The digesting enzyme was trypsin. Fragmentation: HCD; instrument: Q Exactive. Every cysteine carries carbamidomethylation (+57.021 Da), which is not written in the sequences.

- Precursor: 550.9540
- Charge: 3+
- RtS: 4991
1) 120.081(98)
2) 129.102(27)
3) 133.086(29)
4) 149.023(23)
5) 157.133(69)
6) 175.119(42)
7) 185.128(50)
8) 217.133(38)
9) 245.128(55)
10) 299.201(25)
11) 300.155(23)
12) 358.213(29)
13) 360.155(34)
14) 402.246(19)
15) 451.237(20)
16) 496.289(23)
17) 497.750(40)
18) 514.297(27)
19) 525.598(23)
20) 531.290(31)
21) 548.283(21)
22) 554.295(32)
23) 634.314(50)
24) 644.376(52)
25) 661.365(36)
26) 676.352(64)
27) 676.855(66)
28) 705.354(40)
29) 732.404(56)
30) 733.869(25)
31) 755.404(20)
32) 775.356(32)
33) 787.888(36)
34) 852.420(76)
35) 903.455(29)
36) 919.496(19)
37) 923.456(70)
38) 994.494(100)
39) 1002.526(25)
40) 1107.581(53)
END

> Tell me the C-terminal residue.
Arginine, symbol R.

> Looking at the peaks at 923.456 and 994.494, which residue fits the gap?
The gap comes to 71.038. The residue that fits is alanine (A), residue mass 71.037.

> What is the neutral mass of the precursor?
Taking the proton mass 1.00728 off the m/z and then multiplying by 3 gives 1649.840 Da.

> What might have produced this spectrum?
LADPFLAAFASEKDR
ID confidence: 99%

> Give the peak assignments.
immonium F = 120.081, a2 = 157.133, y1 = 175.119, b2 = 185.128, int(PF-CO) = 217.133, int(PF) = 245.128, b3 = 300.155, int(PFL) = 358.213, int(DPF) = 360.155, y12^3+ = 451.237, y9^2+ = 497.750, y10^2+ = 554.295, y5 = 634.314, y12^2+ = 676.352, y12^2+ iso1 = 676.855, y6 = 705.354, y13^2+ = 733.869, y7 = 852.420, y8 = 923.456, y9 = 994.494, y10 = 1107.581
Probable co-eluting peptide: HLEPALAFQLELNR [z=3] - y3 = 402.246, y4 = 531.290, b5 = 548.283, y5 = 644.376, b6 = 661.365, b7 = 732.404, y7 = 919.496